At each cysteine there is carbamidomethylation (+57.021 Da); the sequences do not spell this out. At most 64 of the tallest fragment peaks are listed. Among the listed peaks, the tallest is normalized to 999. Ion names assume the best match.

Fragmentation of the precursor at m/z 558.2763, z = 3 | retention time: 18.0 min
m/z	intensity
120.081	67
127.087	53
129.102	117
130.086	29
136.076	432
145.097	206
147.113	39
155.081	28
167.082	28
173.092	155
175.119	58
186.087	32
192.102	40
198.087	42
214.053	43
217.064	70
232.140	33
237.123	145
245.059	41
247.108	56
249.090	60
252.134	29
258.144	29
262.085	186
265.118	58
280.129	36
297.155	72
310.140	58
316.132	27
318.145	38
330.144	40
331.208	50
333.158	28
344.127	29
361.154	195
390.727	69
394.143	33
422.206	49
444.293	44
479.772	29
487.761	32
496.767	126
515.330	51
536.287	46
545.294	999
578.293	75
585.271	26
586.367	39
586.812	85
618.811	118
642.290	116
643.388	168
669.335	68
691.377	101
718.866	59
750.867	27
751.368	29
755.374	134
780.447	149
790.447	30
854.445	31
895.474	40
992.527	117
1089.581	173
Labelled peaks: Y immonium (136.076), a(2) (145.097), b(2)-H2O (155.081), b(2) (173.092), y(1) (175.119), y(2) (232.140), int(TY-CO) (237.123), int(TY-H2O) (247.108), int(TM(ox)) (249.090), int(TY) (265.118), int(PPD) (310.140), b(3)-H2O (318.145), y(3) (331.208), y(8)++ (390.727), y(4) (444.293), y(10)-H2O++ (487.761), y(10)++ (496.767), y(5) (515.330), y(11)-H2O++ (536.287), y(11)++ (545.294), y(6) (586.367), y(12)-CH4SO++ (586.812), y(12)++ (618.811), y(7) (643.388), y(13)++ (669.335), y(14)-CH4SO++ (718.866), y(14)++ (750.867), y(14)++ isotope (751.368), y(8) (780.447), y(9) (895.474), y(10) (992.527), y(11) (1089.581)
Sequence: ATYTM(ox)PPDHGAAIVGR
Match probability: 99%
Modified residues: oxidation on M5; Molecular formula: C72H113N21O23S; Calculated monoisotopic mass: 1671.8039 Da; Precursor error: +1.9 ppm; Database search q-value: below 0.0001; Protein match: Amino acid biosynthesis aminotransferase (VSAL_II0789, B6ES58); Location: 278-293; Order not fixed by the main ion series: A1-T2

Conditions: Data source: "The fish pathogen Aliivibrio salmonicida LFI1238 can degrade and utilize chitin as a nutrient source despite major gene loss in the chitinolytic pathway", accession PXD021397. Source species: Aliivibrio salmonicida LFI1238. Sample conditions: strain: LFI1238; medium: minimal medium with 1% beta-chitin as sole carbon source; time: mid-exponential phase. The sample was digested using trypsin. Instrument = Q Exactive; fragmentation = HCD.